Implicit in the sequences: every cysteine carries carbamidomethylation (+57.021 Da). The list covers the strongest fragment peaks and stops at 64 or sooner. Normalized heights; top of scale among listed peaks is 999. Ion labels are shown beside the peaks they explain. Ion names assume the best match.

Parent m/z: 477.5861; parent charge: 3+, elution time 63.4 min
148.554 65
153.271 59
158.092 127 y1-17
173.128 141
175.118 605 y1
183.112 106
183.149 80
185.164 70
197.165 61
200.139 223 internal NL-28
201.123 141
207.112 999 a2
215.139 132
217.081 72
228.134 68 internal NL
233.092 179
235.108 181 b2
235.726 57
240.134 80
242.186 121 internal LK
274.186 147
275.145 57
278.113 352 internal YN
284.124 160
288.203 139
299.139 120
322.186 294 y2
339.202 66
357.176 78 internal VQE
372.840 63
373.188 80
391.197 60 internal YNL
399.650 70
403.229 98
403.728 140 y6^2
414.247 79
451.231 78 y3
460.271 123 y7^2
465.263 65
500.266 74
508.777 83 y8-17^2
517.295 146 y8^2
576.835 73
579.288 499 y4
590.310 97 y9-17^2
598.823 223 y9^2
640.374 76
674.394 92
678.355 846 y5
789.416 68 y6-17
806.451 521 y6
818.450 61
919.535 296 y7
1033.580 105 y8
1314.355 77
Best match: AYYNLKVQEFR
Probability: 0.99
Modifications: none
Elemental formula: C67H99N17O18
Bonds covered: 9 of 10
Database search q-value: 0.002
Precursor neutral mass: 1429.736 Da
Specificity: one end was not made by the enzyme
Order not shown by the fragments: A1-Y2

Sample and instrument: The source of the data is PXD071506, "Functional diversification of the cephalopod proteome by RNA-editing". Organisms in this study: Homo sapiens and Doryteuthis pealeii. The peptides result from digestion with trypsin. Peptides were fragmented with HCD and the spectra were recorded on Orbitrap Exploris 480.